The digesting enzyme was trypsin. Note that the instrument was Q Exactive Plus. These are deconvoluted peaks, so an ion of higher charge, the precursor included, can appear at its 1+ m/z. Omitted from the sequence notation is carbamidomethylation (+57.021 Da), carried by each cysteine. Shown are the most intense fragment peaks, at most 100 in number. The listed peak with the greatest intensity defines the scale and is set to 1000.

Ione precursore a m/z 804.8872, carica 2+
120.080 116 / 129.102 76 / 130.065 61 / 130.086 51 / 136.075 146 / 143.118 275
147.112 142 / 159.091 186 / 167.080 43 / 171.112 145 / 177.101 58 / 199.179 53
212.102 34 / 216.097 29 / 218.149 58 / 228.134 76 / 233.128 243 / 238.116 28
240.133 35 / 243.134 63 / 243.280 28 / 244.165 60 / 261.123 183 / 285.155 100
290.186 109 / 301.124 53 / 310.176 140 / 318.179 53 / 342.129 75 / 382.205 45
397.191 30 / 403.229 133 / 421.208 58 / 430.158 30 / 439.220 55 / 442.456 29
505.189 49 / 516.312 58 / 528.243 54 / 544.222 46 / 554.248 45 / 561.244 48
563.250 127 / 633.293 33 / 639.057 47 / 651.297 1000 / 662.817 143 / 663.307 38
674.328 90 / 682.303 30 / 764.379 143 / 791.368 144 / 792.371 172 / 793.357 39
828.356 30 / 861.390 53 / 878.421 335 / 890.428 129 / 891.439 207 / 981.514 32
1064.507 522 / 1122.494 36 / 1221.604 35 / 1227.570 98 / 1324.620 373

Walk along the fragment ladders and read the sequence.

With m/z 804.8872 and charge 2+, the precursor has a neutral mass of 1607.760 Da.

y ladder, starting at 19.018 for water plus a proton, read from the C-terminus:
y1 147.112: +128.094 = K
y2 310.176: +163.064 = Y
y3 439.220: +129.044 = E
y4 554.248: +115.028 = D
y5 651.297: +97.049 = P
y6 764.379: +113.082 = L/I
y7 878.421: +114.042 = N
y8 1064.507: +186.086 = W
y9 1227.570: +163.063 = Y
y10 1324.620: +97.050 = P
Last y ion to whole peptide (MH+): 284.15 = perhaps F + H, or Q + R (order unknown)

From the N-terminus, the b series, with one proton (1.007) as its origin:
b2 171.112: +170.105 = perhaps A + V, or G + L/I (order unknown)
b3 285.155: +114.043 = N
b4 382.205: +97.050 = P

These steps get as far as <gap 170.105>NPYWNLPDEYK, leaving the gaps open. L is written for L/I.

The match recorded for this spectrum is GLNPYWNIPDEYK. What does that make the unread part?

170.105 = GL (calculated 170.106)
Calculated mass 1607.762 Da; observed 1607.760 Da.

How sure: 99%
Assignments: y1-18 129.102, y1-17 130.086, imm(Y) 136.075, a2 143.118, y1 147.112, imm(W) 159.091, b2 171.112, int. NP 212.102, int. LN 228.134, int. PY-28 233.128, int. PY 261.123, b3 285.155, y2 310.176, int. PDE 342.129, b4 382.205, y3-18 421.208, y3 439.220, int. PDEY 505.189, b5-17 528.243, y4 554.248, int. NPYW 561.244, y5-18 633.293, y5 651.297, y10^2 662.817, int. PYWNI 674.328, y6 764.379, b7-17 828.356, y7-17 861.390, y7 878.421, y8 1064.507, y9 1227.570, y10 1324.620